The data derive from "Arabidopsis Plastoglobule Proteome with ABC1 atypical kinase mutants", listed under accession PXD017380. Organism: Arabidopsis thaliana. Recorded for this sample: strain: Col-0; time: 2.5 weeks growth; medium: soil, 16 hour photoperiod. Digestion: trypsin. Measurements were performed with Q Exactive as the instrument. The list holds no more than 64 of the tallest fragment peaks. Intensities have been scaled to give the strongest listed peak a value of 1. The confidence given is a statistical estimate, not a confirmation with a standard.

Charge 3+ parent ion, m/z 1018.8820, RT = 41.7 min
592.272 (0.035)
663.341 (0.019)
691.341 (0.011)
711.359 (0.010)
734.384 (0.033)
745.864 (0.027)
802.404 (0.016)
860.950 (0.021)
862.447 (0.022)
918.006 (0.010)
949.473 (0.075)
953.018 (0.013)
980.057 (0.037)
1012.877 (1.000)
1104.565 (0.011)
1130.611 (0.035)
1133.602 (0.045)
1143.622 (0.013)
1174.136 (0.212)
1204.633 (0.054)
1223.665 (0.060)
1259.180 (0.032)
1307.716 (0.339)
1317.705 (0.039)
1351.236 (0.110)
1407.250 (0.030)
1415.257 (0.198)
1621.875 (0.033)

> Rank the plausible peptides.
QPQSPAVSATESRVSLVLALASQASSVSQR (confident, 99%)

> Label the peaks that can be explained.
663.341: y6, 734.384: y7, 862.447: y8, 949.473: y9, 1133.602: y11, 1204.633: y12, 1317.705: y13, 980.057: y19 2+, 1130.611: y22 2+, 1174.136: y23 2+, 1223.665: y24 2+, 1259.180: y25 2+, 1307.716: y26 2+, 1351.236: y27 2+, 1415.257: y28 2+, 592.272: b6-NH3, 691.341: b7-NH3, 711.359: b14-NH3 2+, 860.950: b17-NH3 2+, 953.018: b19-NH3 2+, 1012.877: precursor-H2O 3+

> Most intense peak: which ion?
Ion precursor-H2O 3+ is the peak at m/z 1012.877: the whole peptide after loss of water.

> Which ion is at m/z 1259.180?
m/z 1259.180 = y25 2+; the last 25 residues (AVSATESRVSLVLALASQASSVSQR), charge 2+.